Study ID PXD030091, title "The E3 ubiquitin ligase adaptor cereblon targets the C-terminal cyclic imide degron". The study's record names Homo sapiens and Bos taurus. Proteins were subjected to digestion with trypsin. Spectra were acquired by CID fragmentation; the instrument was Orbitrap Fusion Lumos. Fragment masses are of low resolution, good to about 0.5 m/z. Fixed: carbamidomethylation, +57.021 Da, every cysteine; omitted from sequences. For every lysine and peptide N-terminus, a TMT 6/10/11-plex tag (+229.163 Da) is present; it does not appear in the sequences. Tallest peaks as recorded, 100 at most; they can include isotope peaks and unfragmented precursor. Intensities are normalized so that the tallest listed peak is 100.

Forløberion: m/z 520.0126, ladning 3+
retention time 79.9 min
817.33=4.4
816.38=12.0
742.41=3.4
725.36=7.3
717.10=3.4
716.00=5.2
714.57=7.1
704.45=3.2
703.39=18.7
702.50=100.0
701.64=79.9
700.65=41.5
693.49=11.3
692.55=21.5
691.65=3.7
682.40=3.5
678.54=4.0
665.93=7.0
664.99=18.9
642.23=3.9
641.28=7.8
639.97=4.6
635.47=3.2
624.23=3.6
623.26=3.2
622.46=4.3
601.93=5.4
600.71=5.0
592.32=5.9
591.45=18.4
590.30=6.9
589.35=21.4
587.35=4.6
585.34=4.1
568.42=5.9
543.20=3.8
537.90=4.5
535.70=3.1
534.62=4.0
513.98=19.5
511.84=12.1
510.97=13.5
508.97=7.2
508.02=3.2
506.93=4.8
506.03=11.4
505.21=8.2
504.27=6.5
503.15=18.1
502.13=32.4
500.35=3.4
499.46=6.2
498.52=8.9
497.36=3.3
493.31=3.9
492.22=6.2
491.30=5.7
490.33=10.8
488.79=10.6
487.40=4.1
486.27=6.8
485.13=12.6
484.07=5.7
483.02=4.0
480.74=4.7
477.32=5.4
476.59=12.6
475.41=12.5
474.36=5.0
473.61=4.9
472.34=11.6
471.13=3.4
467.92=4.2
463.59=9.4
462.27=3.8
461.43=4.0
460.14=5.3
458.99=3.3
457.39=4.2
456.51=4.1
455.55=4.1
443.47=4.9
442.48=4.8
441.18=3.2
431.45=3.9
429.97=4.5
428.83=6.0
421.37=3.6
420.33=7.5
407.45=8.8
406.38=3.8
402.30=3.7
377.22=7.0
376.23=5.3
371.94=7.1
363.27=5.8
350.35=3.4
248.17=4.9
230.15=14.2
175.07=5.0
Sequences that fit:
#1 FLVLNPIKR	0.98
Modified residues: only the fixed ones
Chemical formula: C69[13C]8H130N16[15N]2O15
Mass error: -0.8 ppm
Order taken from the database: P6-K8
Labelled peaks:
175.07	y1
377.22	b1
472.34	b2-H2O
485.13	y6^2+
490.33	b2
589.35	b3
590.30	b3 isotope
591.45	y8^2+
692.55	b8^2+
702.50	b4
703.39	b4 isotope
742.41	y4
816.38	b5
817.33	b5 isotope